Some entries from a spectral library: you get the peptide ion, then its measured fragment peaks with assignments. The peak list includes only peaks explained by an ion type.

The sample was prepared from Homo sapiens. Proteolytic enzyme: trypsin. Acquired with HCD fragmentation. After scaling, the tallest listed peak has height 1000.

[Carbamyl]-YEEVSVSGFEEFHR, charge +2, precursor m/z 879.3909
136.076 -> 97 <imm. Y>
175.119 -> 192 <y1>
179.081 -> 194 <a1>
207.076 -> 456 <b1>
259.092 -> 237 <EE internal>
312.177 -> 70 <y2>
336.119 -> 570 <b2>
465.162 -> 901 <b3>
554.263 -> 76 <y9++>
564.230 -> 413 <b4>
588.287 -> 59 <y4>
597.781 -> 75 <y10++>
633.250 -> 292 <b5-H2O>
647.314 -> 73 <y11++>
651.263 -> 79 <b5>
870.878 -> 68 <parent-NH3++>
921.418 -> 382 <y7>
1008.454 -> 917 <y8>
1107.521 -> 466 <y9>
1194.552 -> 1000 <y10>
1293.612 -> 199 <y11>
Reliability: almost certain, 99%

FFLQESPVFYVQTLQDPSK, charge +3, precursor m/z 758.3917
101.071 -> 143 <imm. Q>
120.081 -> 1000 <imm. F>
129.102 -> 172 <y1-H2O>
136.076 -> 863 <imm. Y>
147.112 -> 135 <y1>
169.134 -> 180 <PV-CO internal>
185.092 -> 112 <SP internal>
187.144 -> 61 <TL-CO internal>
197.128 -> 143 <PV internal>
212.103 -> 168 <QT-H2O internal>
215.138 -> 81 <TL internal>
228.134 -> 153 <VQ internal>
230.113 -> 120 <QT internal>
242.150 -> 164 <LQ internal>
258.108 -> 61 <QE internal>
267.148 -> 195 <a2>
283.142 -> 114 <FY-CO internal>
295.144 -> 194 <b2>
311.137 -> 86 <FY internal>
313.187 -> 68 <y3-H2O>
331.197 -> 509 <y3>
344.195 -> 71 <PVF internal>
446.225 -> 142 <y4>
557.259 -> 77 <y5-NH3>
574.279 -> 93 <y5>
665.326 -> 67 <b5>
687.366 -> 128 <y6>
752.365 -> 69 <b6>
788.412 -> 229 <y7>
898.473 -> 96 <y8-H2O>
899.444 -> 154 <y8-NH3>
916.475 -> 183 <y8>
1015.534 -> 115 <y9>
1095.549 -> 112 <b9>
Reliability: almost certain, 99%